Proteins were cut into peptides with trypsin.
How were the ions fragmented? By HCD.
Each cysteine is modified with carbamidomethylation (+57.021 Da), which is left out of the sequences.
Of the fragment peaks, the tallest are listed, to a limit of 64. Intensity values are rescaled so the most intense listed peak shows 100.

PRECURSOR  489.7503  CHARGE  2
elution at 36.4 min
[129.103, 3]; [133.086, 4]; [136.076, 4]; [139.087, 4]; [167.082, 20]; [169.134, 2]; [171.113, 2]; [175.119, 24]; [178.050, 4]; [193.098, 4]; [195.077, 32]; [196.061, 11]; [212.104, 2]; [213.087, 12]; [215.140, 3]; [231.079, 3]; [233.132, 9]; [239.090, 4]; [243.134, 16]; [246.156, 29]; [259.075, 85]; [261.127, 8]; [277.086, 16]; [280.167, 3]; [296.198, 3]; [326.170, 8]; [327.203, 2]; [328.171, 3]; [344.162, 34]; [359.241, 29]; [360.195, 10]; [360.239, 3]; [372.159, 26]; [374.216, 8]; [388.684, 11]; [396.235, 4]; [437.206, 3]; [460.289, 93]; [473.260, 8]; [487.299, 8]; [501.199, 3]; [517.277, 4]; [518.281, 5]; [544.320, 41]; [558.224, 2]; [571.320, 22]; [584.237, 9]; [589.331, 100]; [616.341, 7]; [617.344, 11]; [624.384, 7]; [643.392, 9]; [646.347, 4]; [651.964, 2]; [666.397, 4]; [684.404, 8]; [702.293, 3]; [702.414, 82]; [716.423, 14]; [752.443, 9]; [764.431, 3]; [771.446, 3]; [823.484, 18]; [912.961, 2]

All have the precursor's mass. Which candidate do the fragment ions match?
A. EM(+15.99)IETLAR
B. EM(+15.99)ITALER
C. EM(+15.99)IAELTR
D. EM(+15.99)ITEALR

The peptide is EM(+15.99)IETLAR (A). Matched b and y fragment ions: 7 for A, 4 for B, 4 for C and 5 for D.

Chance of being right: 99%
Identified fragments: 175.119 y1, 213.087 b2-CH4SO, 215.140 int(TL), 233.132 int(M(+15.99)I-CO), 243.134 int(IE), 246.156 y2, 259.075 b2-H2O, 261.127 int(M(+15.99)I), 277.086 b2, 326.170 b3-CH4SO, 359.241 y3, 372.159 b3-H2O, 460.289 y4, 501.199 b4-H2O, 571.320 y5-H2O, 589.331 y5, 684.404 y6-H2O, 702.414 y6